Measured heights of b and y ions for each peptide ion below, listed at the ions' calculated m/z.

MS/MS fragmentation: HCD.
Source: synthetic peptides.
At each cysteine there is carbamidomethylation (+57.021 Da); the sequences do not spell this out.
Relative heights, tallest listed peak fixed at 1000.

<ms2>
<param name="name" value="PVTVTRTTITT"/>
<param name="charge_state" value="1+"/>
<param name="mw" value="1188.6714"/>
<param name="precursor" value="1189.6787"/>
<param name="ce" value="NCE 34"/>
<m_z>197.128 221.113 298.176 397.245 498.292 654.393 692.394 755.441 793.441 856.489 892.510 969.573 993.557 1070.620</m_z>
<int>340 70 1000 420 340 720 200 170 180 160 120 170 100 520</int>
<annotation>"b(2)" "y(2)" "b(3)" "b(4)" "b(5)" "b(6)" "y(6)" "b(7)" "y(7)" "b(8)" "y(8)" "b(9)" "y(9)" "b(10)"</annotation>
</ms2>

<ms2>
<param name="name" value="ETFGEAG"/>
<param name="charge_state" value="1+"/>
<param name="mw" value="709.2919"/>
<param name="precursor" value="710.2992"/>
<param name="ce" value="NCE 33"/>
<m_z>147.076 231.098 276.119 333.140 378.166 435.187 480.209 564.230</m_z>
<int>689 1000 207 414 241 586 586 345</int>
<annotation>"y(2)" "b(2)" "y(3)" "y(4)" "b(3)" "b(4)" "y(5)" "b(5)"</annotation>
</ms2>

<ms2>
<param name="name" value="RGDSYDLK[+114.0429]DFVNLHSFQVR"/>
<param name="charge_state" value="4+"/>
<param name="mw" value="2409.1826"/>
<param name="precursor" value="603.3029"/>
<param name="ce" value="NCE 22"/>
<m_z>329.157 347.643 387.206 416.189 500.770 525.254 535.283 550.304 572.978 579.252 582.768 592.288 611.320 621.299 623.838 636.346 656.302 681.352 694.279 694.685 762.857 773.405 802.421 807.363 858.963</m_z>
<int>40 40 40 40 40 280 360 110 550 130 120 160 140 40 190 130 50 1000 480 70 50 70 300 300 40</int>
<annotation>"b(3)" "b(6)^2" "y(6)^2" "b(4)" "y(8)^2" "b(8)^2" "y(12)^3" "y(9)^2" "y(13)^3" "b(5)" "b(9)^2" "b(14)^3" "y(14)^3" "b(15)^3" "y(10)^2" "y(5)" "b(10)^2" "y(11)^2" "b(6)" "y(16)^3" "b(12)^2" "y(6)" "y(12)^2" "b(7)" "y(13)^2"</annotation>
</ms2>

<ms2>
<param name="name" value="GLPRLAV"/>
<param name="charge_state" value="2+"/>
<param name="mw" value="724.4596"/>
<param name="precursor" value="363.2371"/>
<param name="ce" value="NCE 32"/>
<m_z>118.086 171.113 189.123 278.184 424.267 458.309 537.351 555.361 608.388</m_z>
<int>80 60 30 110 30 50 30 1000 30</int>
<annotation>"y(1)" "b(2)" "y(2)" "y(5)^2" "b(4)" "y(4)" "b(5)" "y(5)" "b(6)"</annotation>
</ms2>